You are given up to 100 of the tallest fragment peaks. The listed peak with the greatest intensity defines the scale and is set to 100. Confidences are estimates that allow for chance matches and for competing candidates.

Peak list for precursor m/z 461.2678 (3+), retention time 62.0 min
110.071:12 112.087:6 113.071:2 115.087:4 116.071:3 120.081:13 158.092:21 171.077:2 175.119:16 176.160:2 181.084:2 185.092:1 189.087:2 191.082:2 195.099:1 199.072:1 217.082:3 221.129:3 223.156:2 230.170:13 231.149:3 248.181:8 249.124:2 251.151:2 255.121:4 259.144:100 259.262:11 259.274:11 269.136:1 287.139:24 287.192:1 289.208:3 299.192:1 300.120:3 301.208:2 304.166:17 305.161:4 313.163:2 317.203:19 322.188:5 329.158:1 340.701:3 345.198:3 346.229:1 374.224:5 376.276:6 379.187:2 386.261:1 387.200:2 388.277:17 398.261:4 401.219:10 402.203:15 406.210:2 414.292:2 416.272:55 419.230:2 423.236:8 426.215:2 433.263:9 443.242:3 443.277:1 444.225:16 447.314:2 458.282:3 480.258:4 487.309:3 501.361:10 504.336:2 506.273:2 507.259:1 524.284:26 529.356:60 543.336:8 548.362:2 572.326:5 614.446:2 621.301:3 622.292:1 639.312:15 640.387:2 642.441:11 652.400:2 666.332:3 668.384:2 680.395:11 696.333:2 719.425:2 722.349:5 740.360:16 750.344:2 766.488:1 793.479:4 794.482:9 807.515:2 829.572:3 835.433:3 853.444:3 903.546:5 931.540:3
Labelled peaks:
- y1+ +R, 175.119
- y2+ +F, 322.188
- y3+ +T, 423.236
- y4+ +T, 524.284
- y5+ +D, 639.312
- y6+ +T, 740.360
- y7+ +L, 853.444
- b1+ +(tmt)-S, 317.203
- b2+ +V, 416.272
- b3+ +L, 529.356
- b4+ +L, 642.441
- y1-NH3+, 158.092
- y2-NH3+, 305.161
- y3-NH3+, 406.210
- y4-H2O+, 506.273
- y4-NH3+, 507.259
- y5-H2O+, 621.301
- y6-H2O+, 722.349
- y7-H2O+, 835.433
- b2-H2O+, 398.261
- a1+, 289.208
- a2+, 388.277
- a3+, 501.361
- a4+, 614.446
- internal TD-CO, 189.087
- internal TD-H2O, 199.072
- internal TD, 217.082
- internal TF-CO, 221.129
- internal TF, 249.124
- R-NH3 immonium, 112.087
- F immonium, 120.081
- tag ion, 230.170
Sequences that fit:
1) (tmt)-SVLLTDTTFR - very strong, 99%
Modified residues: a TMT 6/10/11-plex tag on the N-terminus | Chemical formula: C59[13C]4H105N14[15N]O19 | Calculated monoisotopic mass: 1380.7816 Da | Share of listed intensity explained: 47% | Cleavages seen: 9 of 9 | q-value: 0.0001 | Protein: Pyruvate carboxylase (pyc, Q9KWU4) | Position in protein: 533-542 | Order not fixed by the main ion series: none

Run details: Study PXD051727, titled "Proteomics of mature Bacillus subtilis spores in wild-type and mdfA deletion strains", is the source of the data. Source organism: Bacillus subtilis PY79. Sample details: strain: PY79; material: mature spores; extract: high pH reversed-phase peptide fraction; fraction: 5. Protease: trypsin. MS/MS acquired on Orbitrap Fusion.